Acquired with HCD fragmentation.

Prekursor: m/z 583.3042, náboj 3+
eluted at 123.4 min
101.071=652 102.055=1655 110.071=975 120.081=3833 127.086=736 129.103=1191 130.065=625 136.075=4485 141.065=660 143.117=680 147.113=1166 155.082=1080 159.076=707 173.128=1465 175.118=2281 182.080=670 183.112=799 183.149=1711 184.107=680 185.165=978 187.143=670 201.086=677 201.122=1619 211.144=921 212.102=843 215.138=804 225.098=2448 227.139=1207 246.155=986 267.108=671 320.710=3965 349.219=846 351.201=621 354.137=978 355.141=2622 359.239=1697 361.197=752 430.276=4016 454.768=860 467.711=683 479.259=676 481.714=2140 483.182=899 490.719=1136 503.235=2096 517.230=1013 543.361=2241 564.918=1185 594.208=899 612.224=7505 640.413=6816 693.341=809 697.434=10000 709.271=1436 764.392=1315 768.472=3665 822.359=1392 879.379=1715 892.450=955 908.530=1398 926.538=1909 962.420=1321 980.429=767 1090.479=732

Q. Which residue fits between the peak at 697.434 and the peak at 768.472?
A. Peak-to-peak difference 71.038; matches alanine (A), residue mass 71.037.

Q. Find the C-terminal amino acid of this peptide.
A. That is arginine (R).

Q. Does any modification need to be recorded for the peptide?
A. No modifications to list.

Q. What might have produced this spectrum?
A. SHEEEPLGTAGPLALAR (firm, 99%)

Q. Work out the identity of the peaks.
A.
mz,ion
697.43,y(7)
612.22,b(5)
640.41,y(6)
430.28,y(4)
320.71,y(6)²⁺
768.47,y(8)
355.14,b(6)²⁺
225.10,b(2)
175.12,y(1)
543.36,y(5)
481.71,b(9)-H2O²⁺
926.54,y(10)
879.38,b(8)
183.15,PL-CO internal
359.24,y(3)
102.06,immonium E
709.27,b(6)
908.53,y(10)-H2O
822.36,b(7)
962.42,b(9)-H2O
490.72,b(9)²⁺
155.08,GP internal
517.23,b(10)-H2O²⁺
246.16,y(2)
354.14,b(3)
110.07,immonium H
211.14,PL internal
483.18,b(4)
594.21,b(5)-H2O
454.77,y(10)-H2O²⁺
349.22,y(7)²⁺
980.43,b(9)
127.09,GP-CO internal
1090.48,b(11)-H2O
159.08,GT internal
267.11,HE internal
141.07,GT-H2O internal

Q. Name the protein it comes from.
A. Mannose-1-phosphate guanylyltransferase catalytic subunit beta (GMPPB, Q9Y5P6), residues 78 to 94.

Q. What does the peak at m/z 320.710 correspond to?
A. m/z 320.710 corresponds to y(6)²⁺, i.e. the last 6 residues (PLALAR), charge 2+.

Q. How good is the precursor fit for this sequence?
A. The m/z calculates to 583.3040, so the error is +0.4 ppm.